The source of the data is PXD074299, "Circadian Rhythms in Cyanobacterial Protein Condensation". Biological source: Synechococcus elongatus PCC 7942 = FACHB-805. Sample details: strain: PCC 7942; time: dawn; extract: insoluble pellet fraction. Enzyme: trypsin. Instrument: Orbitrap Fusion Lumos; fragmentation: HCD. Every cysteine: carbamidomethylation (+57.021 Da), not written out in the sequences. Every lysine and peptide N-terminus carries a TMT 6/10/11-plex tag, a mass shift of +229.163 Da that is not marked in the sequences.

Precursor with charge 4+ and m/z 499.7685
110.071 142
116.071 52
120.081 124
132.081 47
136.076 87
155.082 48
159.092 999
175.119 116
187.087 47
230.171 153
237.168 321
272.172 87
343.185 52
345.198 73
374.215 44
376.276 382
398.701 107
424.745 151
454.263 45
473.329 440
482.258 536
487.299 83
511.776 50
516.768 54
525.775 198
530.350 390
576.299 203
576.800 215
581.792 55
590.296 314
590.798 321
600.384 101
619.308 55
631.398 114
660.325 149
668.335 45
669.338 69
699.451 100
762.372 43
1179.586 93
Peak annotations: 159.092 -> imm(W), 482.258 -> b6++, 473.329 -> y2, 530.350 -> y3, 376.276 -> y1, 237.168 -> y2++, 590.798 -> b8++ isotope, 590.296 -> b8++, 525.775 -> b7++, 230.171 -> tag ion, 424.745 -> b5++, 120.081 -> imm(F), 631.398 -> y4, 1179.586 -> b8, 516.768 -> b7-H2O++, 155.082 -> int. GP, 762.372 -> b11++
Candidates, best first: {"RFSIDDSEWTGPK": "very high, 99%"}
Modified residues: only the fixed ones
Chemical formula: C84[13C]8H140N20[15N]2O27
Calculated mass: 1995.0467 Da
Mass error: -0.9 ppm
Protein match: CobW C-terminal domain-containing protein (Synpcc7942_0956, Q31PN3)
Location: 331-343
Residues whose order the peaks leave open: R1-D5